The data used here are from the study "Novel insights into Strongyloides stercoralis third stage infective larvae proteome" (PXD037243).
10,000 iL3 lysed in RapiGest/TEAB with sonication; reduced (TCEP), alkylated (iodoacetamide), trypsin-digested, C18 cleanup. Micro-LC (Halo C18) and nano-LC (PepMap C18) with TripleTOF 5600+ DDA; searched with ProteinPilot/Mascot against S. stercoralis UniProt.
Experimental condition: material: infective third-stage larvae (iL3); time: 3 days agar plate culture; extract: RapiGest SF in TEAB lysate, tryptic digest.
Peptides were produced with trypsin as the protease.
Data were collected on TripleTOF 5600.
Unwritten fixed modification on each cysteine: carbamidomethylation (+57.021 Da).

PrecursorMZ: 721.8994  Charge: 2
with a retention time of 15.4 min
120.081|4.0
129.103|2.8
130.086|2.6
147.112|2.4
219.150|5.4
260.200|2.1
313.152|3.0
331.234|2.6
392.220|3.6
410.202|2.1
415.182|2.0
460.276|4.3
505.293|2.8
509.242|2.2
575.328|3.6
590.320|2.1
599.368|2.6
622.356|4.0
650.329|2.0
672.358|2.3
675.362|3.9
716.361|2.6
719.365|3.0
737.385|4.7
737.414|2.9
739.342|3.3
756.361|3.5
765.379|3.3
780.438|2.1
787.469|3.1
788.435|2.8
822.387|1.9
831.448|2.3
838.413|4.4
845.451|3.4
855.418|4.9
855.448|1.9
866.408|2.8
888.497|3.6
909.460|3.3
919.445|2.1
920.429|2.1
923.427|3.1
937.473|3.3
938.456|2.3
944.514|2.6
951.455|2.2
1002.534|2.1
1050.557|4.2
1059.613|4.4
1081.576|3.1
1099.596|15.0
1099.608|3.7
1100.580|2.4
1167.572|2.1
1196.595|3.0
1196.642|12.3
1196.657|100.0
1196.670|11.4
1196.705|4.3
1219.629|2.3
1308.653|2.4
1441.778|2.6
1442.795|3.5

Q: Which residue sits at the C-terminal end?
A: K, that is, lysine.

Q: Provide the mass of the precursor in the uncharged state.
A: A neutral mass of 1441.784 Da follows from (m/z − 1.00728) × 2.

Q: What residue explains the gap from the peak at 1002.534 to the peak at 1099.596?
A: The spacing comes out at 97.062. That corresponds to proline (P), residue mass 97.053.

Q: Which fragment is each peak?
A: 147.112: y1 +K; 260.200: y2 +I; 331.234: y3 +A; 460.276: y4 +E; 787.469: y7 +LVD; 888.497: y8 +T; 1002.534: y9 +N; 1099.596: y10 +P; 1196.657: y11 +P; 672.358: y12²⁺ +F; 129.103: y1-H2O; 130.086: y1-NH3; 1081.576: y10-H2O; 590.320: y11-NH3²⁺; 219.150: a2; 1442.795: p; 313.152: int(PNT); 410.202: int(PPNT); 415.182: int(VDEA); 622.356: int(PPNTLV); 120.081: Imm-F

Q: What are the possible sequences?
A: VFPPNTLVDEAIK, probability 99%